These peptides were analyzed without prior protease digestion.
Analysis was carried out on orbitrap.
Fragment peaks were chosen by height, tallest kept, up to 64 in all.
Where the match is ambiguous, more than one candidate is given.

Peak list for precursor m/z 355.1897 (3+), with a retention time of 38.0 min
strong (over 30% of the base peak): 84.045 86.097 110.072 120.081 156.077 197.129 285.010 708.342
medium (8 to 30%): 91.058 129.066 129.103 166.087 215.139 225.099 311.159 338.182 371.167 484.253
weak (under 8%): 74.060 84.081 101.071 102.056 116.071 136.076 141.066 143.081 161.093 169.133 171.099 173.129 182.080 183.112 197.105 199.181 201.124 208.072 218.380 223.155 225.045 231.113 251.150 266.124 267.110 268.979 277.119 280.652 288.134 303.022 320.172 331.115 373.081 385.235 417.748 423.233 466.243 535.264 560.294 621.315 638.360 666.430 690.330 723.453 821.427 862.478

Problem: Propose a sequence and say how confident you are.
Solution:
1. EIISHISQH (99%)

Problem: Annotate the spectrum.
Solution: 84.045 imm. E-H2O, 86.097 imm. L/I, 101.071 imm. Q, 102.056 a1+, 110.072 imm. H, 156.077 y1+, 173.129 internal-IS-CO, 183.112 internal-IS-H2O, 197.105 internal-SH-CO, 201.124 internal-IS, 215.139 a2+, 223.155 internal-HI-CO, 225.099 internal-SH, 251.150 internal-HI, 266.124 y2-H2O+, 267.110 y2-NH3+, 311.159 y5++, 320.172 internal-ISH-H2O, 338.182 internal-ISH, 371.167 y3+, 466.243 y4-H2O+, 484.253 y4+, 621.315 y5+, 690.330 y6-H2O+, 708.342 y6+, 821.427 y7+

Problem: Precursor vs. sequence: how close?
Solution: The computed m/z is 355.1892; the error is therefore +1.4 ppm.

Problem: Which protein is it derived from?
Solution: Structural maintenance of chromosomes flexible hinge domain-containing protein 1 (SMCHD1, A6NHR9), residues 760 to 768.

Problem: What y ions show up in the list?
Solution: y1, y3, y4, y5, y6 and y7.